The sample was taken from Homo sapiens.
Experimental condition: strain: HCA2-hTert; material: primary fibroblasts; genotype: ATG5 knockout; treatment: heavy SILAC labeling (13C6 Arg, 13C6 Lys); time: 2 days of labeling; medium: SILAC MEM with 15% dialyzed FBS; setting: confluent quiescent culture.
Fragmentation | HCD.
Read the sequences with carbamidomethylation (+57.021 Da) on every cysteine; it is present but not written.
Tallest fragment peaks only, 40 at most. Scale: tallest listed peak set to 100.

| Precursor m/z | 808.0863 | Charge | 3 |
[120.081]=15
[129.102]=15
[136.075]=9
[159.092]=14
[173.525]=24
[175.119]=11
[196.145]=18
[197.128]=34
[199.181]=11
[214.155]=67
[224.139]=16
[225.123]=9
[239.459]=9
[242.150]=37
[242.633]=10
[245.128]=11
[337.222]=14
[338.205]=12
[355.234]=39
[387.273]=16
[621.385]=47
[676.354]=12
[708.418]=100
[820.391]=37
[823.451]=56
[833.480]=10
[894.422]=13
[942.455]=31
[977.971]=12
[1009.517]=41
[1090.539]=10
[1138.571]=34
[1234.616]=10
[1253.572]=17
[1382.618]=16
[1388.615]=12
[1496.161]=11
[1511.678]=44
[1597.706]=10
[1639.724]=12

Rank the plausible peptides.
QLLIAPFKEEDEWDSPHIVR
ID confidence: confident
Other candidates: none

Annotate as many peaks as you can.
immonium F (120.081); immonium W (159.092); y1 (175.119); a2 (214.155); b2-H2O (224.139); b2-NH3 (225.123); b2 (242.150); internal-PF (245.128); b3-H2O (337.222); b3-NH3 (338.205); b3 (355.234); y3 (387.273); y5 (621.385); y6 (708.418); y13²⁺ (820.391); y7 (823.451); y15²⁺ (942.455); y16²⁺ (977.971); y8 (1009.517); y9 (1138.571); y11 (1382.618); y12 (1511.678)

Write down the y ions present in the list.
y1, y3, y5, y6, y7, y8, y9, y11, y12, y13, y15 and y16.

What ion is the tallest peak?
The peak at m/z 708.418 comes from y6, that is, the last 6 residues (SPHIVR), charge 1+.